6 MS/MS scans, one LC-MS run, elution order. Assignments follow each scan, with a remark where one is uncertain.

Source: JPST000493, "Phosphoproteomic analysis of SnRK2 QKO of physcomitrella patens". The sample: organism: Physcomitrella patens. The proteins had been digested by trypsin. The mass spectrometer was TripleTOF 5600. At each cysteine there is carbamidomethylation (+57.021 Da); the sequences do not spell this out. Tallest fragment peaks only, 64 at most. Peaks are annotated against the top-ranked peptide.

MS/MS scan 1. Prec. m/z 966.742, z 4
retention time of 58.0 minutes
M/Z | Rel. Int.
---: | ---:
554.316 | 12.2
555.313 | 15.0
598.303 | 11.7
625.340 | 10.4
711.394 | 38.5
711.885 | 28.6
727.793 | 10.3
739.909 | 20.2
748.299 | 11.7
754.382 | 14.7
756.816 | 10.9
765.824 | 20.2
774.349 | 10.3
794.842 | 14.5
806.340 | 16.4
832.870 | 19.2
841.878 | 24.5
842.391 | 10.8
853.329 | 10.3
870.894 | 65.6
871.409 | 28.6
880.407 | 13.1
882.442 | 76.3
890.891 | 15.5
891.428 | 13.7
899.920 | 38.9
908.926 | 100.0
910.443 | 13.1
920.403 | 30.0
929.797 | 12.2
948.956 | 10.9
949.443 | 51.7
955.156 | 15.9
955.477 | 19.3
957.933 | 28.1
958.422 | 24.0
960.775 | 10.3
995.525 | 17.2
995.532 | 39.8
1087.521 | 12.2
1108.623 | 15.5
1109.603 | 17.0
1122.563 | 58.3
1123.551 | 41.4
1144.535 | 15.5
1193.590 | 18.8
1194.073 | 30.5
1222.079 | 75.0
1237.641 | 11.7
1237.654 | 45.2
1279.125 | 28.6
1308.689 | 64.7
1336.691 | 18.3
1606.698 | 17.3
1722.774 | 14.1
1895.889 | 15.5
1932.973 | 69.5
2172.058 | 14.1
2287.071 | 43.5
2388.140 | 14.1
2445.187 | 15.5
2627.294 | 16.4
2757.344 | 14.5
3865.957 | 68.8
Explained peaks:
554.316,b5
625.340,y5
711.394,b13++
739.909,b14++
754.382,b7
882.442,b8
995.532,b9
1108.623,b10
1122.563,y10
1193.590,y21++
1222.079,y22++
1237.654,b11
1308.689,b12
1336.691,y12
1895.889,y17
2172.058,y19
2287.071,y20
2627.294,y24
Sequences that fit:
  IGHFVEAQILEAIGVDYIDESEVLTPADDVNHINK (highly likely, 90%)
Share of listed intensity explained: 35% | Bond coverage: 15 of 34 | Residues whose order the peaks leave open: I1-V5, E6-A7, Y17-I18, D19-V23, L24-T25, P26-V30, N31-K35

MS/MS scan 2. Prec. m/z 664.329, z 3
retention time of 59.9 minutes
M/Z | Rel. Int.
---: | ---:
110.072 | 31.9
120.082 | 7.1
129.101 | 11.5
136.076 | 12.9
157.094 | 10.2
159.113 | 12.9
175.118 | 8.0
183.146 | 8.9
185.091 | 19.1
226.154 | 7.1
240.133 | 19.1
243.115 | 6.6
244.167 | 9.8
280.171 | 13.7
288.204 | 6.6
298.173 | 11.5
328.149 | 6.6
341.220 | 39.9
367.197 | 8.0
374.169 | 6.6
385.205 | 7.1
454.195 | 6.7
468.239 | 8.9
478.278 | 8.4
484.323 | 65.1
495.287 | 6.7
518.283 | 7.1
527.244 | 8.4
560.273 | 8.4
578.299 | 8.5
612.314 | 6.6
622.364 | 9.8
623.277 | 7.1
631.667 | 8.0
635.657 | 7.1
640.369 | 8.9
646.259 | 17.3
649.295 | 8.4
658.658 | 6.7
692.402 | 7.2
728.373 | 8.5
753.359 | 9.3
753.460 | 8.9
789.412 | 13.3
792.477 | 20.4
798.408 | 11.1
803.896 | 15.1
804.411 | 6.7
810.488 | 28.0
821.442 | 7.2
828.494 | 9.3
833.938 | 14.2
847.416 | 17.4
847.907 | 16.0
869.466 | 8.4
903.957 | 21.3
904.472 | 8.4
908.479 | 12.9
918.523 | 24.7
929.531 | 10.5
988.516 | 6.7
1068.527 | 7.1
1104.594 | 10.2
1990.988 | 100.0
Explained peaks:
110.072,immonium H
120.082,immonium F
157.094,a2
175.118,y1
185.091,b2
288.204,y2
298.173,b3
367.197,b4-H2O
385.205,b4
468.239,b5-H2O
484.323,y4
631.667,precursor-H3PO4+++
640.369,y6-H3PO4
658.658,precursor-NH3+++
753.359,y14++
753.460,y7-H3PO4
798.408,y16-H3PO4++
803.896,y15++
810.488,y8-H3PO4
847.416,y16++
903.957,y17++
Sequences that fit:
  SPLSTGGQFAHGLSS[Phospho]PVLR (more likely than not, 75%)
  SPLSTGGQFAHGLS[Phospho]SPVLR (less likely, 25%)

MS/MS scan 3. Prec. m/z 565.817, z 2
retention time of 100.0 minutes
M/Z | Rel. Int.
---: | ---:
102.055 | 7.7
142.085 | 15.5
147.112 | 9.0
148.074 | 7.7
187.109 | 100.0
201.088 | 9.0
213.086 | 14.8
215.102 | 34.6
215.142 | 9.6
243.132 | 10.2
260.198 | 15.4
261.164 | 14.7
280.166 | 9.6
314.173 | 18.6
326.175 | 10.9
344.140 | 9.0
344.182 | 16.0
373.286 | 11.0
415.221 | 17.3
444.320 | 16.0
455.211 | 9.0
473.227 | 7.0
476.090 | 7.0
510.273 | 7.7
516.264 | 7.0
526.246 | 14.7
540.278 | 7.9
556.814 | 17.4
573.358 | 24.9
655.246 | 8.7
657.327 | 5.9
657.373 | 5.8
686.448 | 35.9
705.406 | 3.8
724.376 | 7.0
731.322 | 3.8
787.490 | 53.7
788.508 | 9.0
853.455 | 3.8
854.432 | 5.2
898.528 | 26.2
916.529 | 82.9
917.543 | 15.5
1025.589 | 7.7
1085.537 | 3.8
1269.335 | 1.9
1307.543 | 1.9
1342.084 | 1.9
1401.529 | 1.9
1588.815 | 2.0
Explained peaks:
102.055,immonium E
147.112,y1
187.109,a2
201.088,int EA
215.102,b2
243.132,int IE
260.198,y2
314.173,int IEA
344.140,b3
344.182,int ETI
373.286,y3
444.320,y4
556.814,precursor-H2O++
573.358,y5
686.448,y6
787.490,y7
898.528,y8-H2O
916.529,y8
Sequences that fit:
  DVETIEALLK (almost certain, 99%)
Share of listed intensity explained: 67% | Bond coverage: 8 of 9 | Residues whose order the peaks leave open: D1-V2

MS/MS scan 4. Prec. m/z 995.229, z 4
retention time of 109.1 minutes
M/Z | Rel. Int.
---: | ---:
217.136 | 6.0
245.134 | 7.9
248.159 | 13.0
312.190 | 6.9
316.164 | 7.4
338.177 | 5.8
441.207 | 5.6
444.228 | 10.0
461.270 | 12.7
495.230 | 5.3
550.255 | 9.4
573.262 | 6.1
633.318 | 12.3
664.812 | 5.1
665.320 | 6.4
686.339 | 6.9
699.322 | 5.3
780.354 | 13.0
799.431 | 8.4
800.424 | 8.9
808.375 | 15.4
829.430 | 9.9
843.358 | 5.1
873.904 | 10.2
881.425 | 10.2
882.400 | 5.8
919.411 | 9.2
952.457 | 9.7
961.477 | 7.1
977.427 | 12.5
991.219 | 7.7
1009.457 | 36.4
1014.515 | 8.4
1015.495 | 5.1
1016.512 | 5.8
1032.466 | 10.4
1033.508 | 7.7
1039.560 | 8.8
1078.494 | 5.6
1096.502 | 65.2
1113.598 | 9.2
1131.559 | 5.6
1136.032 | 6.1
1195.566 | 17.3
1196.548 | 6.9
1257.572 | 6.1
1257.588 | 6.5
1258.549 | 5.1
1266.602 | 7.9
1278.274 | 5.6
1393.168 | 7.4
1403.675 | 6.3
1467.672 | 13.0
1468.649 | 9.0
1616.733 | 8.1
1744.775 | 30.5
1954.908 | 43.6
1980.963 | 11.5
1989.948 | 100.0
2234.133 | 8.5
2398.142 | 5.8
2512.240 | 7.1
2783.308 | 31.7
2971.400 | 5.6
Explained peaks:
248.159,y2
316.164,b6-H2O++
338.177,b3
441.207,y8++
461.270,y4
550.255,b5
633.318,y6
664.812,b12++
665.320,b12++ M+1
699.322,b13-H2O++
780.354,y7
808.375,b15++
881.425,y18-H2O++
952.457,y9
961.477,b27+++
1009.457,y10
1078.494,y11-H2O
1096.502,y11
1131.559,y12-CH4SO
1195.566,y12
1257.588,b11
1266.602,y13
1403.675,y15-CH4SO
1467.672,y15
1744.775,b16
1954.908,b18
2234.133,y22
2398.142,b22
2783.308,b26
Sequences that fit:
  HSLPDVHEDQVASAEEPLPFAQISNAVSGATM[Oxidation]GDNVTK (almost certain, 99%)
Share of listed intensity explained: 54% | Bond coverage: 19 of 37 | Residues whose order the peaks leave open: H1-L3, P4-D5, V6-V11, S13-E15, P17-L18, P19-Q22, S24-N25, G33-D34, N35-V36, T37-K38

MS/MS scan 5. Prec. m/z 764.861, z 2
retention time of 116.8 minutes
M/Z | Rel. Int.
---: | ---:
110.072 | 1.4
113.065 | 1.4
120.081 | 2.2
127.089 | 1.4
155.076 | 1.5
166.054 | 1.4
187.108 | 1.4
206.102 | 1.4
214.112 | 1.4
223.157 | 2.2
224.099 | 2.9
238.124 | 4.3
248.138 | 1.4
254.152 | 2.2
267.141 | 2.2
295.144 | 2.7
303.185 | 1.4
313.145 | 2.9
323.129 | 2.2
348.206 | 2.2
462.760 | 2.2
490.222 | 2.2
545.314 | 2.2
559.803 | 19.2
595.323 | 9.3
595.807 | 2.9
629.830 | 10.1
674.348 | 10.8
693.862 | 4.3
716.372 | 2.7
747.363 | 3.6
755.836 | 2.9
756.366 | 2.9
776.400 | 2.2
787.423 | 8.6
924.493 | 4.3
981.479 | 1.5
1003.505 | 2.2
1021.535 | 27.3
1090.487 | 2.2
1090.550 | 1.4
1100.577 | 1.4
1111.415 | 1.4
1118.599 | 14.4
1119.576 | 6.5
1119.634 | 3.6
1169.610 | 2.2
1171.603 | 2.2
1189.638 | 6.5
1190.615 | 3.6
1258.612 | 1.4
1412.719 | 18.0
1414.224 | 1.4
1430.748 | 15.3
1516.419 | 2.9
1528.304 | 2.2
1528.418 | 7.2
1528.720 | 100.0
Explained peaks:
110.072,immonium H
348.206,int PHL
545.314,y4
559.803,y9++
595.323,y10++
629.830,y11-H3PO4++
674.348,y5
787.423,y6
924.493,y7
1021.535,y8
1100.577,y9-H2O
1118.599,y9
1189.638,y10
1528.720,precursor
Sequences that fit:
  ATS[Phospho]APPHLEELQR (highly likely, 95%)
Share of listed intensity explained: 61% | Bond coverage: 7 of 12 | Residues whose order the peaks leave open: A1-S3, E10-R13

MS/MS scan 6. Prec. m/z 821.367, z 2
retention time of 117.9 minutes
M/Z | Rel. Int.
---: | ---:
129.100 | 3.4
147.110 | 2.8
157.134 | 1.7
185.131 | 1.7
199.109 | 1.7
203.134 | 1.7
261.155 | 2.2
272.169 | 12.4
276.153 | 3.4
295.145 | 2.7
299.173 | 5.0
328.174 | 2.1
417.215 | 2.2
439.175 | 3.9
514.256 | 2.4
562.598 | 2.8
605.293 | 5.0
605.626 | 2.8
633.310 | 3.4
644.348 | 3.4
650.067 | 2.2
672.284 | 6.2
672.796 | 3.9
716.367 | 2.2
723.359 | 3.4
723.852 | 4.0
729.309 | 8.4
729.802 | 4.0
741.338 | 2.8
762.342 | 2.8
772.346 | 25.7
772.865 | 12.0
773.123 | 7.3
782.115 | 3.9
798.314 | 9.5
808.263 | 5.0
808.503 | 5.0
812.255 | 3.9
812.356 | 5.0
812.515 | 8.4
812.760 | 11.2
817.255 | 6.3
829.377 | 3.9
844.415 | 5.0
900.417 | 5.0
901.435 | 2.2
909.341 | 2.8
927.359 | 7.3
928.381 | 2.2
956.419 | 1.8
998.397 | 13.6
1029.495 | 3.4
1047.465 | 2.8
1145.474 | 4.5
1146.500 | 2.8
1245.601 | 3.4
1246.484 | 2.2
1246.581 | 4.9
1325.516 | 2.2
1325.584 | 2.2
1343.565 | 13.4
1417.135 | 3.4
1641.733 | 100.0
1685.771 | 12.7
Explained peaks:
157.134,a2
185.131,b2
272.169,y2
299.173,b3
417.215,int PTFA
439.175,y3
644.348,b6
672.284,y12++
729.309,y13++
798.314,y7
812.356,precursor-H2O++
829.377,y8-H3PO4
844.415,b8
900.417,y9-H3PO4
901.435,b9
909.341,y8-H2O
927.359,y8
998.397,y9
1047.465,y10-H3PO4
1145.474,y10
1245.601,y12-H3PO4
1343.565,y12
1641.733,precursor
Sequences that fit:
  AINPTFAEGSQSS[Phospho]PR (highly likely, 95%)
Share of listed intensity explained: 54% | Bond coverage: 9 of 14 | Residues whose order the peaks leave open: A1-I2, P4-T5, S10-S12, P14-R15